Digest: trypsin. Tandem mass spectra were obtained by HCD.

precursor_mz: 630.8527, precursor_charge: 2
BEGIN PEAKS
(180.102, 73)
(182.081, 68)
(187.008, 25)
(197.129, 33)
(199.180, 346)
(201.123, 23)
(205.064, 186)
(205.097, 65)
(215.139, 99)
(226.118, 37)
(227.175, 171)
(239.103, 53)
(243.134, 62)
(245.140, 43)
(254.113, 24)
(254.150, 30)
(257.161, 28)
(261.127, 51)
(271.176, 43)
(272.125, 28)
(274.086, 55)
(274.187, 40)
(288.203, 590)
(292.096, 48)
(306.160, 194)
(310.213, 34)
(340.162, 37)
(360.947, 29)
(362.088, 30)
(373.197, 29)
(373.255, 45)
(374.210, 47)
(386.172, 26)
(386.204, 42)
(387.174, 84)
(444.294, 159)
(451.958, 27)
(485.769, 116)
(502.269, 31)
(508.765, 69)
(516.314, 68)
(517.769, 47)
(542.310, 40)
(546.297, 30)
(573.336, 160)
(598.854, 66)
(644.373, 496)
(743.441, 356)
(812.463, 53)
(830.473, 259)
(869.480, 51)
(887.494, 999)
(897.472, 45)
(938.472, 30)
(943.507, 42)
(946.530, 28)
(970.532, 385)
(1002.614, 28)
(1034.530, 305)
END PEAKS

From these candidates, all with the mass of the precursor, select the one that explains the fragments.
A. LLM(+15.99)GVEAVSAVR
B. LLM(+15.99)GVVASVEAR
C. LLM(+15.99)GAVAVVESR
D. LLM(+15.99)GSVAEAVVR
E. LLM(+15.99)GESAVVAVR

Selected: D, LLM(+15.99)GSVAEAVVR. Matches (b and y ions) = 7 for A, 6 for B, 7 for C, 12 for D and 8 for E.

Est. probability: 0.99
Labelled peaks: y2 274.187 | y3 373.255 | y4 444.294 | y5 573.336 | y6 644.373 | y7 743.441 | y8 830.473 | y9 887.494 | y10 1034.530 | y10 2+ 517.769 | b2 227.175 | b3 374.210 | y2-NH3 257.161 | y8-H2O 812.463 | y9-H2O 869.480 | y10-CH4SO 970.532 | y10-CH4SO 2+ 485.769 | y10-H2O 2+ 508.765 | b3-CH4SO 310.213 | a2 199.180 | prec-CH4SO 2+ 598.854 | M(+15.99)G internal 205.064 | AEA-H2O internal 254.113 | LM(+15.99) internal 261.127 | AEA internal 272.125 | M(+15.99)GS-H2O internal 274.086 | M(+15.99)GS internal 292.096